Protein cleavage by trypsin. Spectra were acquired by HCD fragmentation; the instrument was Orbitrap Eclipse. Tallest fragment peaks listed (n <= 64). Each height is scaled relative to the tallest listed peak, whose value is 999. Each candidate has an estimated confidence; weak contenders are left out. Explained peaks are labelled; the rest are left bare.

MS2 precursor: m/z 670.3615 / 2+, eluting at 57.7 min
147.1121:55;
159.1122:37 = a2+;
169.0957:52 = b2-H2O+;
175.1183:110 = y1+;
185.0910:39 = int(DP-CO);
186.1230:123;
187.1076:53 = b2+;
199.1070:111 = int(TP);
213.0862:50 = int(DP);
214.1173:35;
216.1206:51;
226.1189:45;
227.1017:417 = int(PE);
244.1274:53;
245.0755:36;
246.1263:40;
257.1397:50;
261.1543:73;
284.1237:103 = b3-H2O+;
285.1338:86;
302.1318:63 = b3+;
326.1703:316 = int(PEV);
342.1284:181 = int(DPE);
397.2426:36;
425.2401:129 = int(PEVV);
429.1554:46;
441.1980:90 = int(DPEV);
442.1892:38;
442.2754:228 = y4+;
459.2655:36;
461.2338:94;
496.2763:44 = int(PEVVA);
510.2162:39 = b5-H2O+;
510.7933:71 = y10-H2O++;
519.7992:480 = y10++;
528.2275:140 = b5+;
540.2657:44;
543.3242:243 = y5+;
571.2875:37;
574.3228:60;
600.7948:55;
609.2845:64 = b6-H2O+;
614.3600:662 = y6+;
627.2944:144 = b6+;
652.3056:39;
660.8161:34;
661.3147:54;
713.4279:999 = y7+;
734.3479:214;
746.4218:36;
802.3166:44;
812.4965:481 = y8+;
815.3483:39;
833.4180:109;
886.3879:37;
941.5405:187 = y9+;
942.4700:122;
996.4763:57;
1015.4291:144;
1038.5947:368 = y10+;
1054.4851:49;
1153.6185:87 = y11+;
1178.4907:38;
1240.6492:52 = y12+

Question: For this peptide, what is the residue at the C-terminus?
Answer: Arginine (R).

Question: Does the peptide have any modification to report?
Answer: None.

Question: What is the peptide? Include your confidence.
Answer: VSDPEVVATPVAR [very high, 99%]
Another precursor seems to contribute: NVDKNDEAEYVC(cam)IAENK (3+, m/z 670.97): y1+ at 147.11 | b2+ at 214.12 | y2+ at 261.15 | y4+ at 461.23 | y6+ at 734.35 | b7+ at 815.35 | y7+ at 833.42 | b8+ at 886.39 | y8+ at 996.48 | b9+ at 1015.43 | b10+ at 1178.49